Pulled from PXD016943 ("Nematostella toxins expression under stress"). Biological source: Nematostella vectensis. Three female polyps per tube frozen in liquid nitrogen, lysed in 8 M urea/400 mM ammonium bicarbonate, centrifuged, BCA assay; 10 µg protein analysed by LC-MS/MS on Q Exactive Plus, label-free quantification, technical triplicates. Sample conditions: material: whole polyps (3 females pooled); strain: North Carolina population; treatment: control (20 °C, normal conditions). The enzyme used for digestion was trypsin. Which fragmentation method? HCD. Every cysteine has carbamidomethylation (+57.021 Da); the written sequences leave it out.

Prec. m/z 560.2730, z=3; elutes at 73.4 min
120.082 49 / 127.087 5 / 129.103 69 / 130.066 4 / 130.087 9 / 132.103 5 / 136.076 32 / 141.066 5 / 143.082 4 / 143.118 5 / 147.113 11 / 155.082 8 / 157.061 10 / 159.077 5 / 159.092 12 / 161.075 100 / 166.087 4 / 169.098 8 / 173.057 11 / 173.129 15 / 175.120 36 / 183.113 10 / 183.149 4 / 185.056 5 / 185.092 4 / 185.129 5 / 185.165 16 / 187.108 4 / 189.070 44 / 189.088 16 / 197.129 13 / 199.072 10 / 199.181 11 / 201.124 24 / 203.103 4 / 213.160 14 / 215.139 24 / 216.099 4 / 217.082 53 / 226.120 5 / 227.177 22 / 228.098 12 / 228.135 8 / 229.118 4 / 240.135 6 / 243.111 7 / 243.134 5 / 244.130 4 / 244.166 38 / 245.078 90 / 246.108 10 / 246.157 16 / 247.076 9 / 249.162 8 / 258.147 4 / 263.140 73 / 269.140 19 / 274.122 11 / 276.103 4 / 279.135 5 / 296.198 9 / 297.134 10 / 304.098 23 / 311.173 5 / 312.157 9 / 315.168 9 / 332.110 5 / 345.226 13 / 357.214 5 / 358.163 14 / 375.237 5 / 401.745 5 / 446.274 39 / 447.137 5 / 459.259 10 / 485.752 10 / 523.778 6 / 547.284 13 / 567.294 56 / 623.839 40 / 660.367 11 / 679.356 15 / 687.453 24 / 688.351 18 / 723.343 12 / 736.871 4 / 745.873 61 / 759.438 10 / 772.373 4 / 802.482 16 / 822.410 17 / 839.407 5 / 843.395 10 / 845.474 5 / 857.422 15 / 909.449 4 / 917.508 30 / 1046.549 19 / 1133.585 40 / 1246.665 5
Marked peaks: 175.120 = y1 +R; 246.157 = y2 +A; 345.226 = y3 +V; 446.274 = y4 +T; 687.453 = y6 +KL; 802.482 = y7 +D; 401.745 = y7++; 917.508 = y8 +D; 459.259 = y8++; 1046.549 = y9 +E; 523.778 = y9++; 1133.585 = y10 +S; 567.294 = y10++; 1246.665 = y11 +L; 623.839 = y11++; 745.873 = y13++ +DE; 189.070 = b2 +GM; 304.098 = b3 +D; 679.356 = y12-H2O++; 736.871 = y13-H2O++; 161.075 = a2; 276.103 = a3; 332.110 = internal SED; 357.214 = internal DKL; 358.163 = internal DEL; 447.137 = internal SEDD
Candidates, best first: {"GMDELSEDDKLTVAR": "very strong, 99%"}
Chemical formula: C68H115N19O28S
Share of listed intensity explained: 39%
From protein: ATP synthase subunit beta (NEMVEDRAFT_v1g230667, A7SPP0)
Species: Nematostella vectensis